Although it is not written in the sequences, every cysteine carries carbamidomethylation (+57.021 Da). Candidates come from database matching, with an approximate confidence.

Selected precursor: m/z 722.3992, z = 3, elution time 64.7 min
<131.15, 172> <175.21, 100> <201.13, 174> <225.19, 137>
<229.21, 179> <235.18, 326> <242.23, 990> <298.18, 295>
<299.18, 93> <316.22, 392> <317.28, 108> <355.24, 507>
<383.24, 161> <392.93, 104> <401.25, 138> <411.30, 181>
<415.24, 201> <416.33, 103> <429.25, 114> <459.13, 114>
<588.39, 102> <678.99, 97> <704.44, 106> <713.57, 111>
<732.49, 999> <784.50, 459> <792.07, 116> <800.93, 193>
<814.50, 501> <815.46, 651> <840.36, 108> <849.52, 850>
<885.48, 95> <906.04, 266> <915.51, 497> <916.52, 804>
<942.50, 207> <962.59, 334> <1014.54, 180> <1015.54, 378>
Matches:
* IQILPHPGETHGTPVVLNSR: almost certain
Modified residues: none
Theoretical neutral mass: 2164.1753 Da
Error: +0.2 ppm
Explained intensity: 48%
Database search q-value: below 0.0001
From protein: YomR (SPN3US_0168, G5DER1)
Position in protein: 1646-1665
Organism: Salmonella phage
Precursor neutral mass: 2164.176 Da
Fragment matches: y1 = 175.21; y5 = 588.39; y7 = 784.50; y7++ = 392.93; y8 = 885.48; y9 = 942.50; y14++ = 732.49; y15++ = 800.93; y16++ = 849.52; y17++ = 906.04; y18++ = 962.59; b2 = 242.23; b3 = 355.24; b8++ = 429.25; y15-H2O++ = 792.07; b2-NH3 = 225.19

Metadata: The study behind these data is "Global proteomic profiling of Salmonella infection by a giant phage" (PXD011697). Sample origin: Salmonella phage SPN3US. Conditions of this sample: material: cells; medium: M9CA medium with glucose. Enzyme: trypsin. Recorded on Orbitrap Fusion Lumos. Fragments were measured at unit resolution, so match them within 0.5 m/z.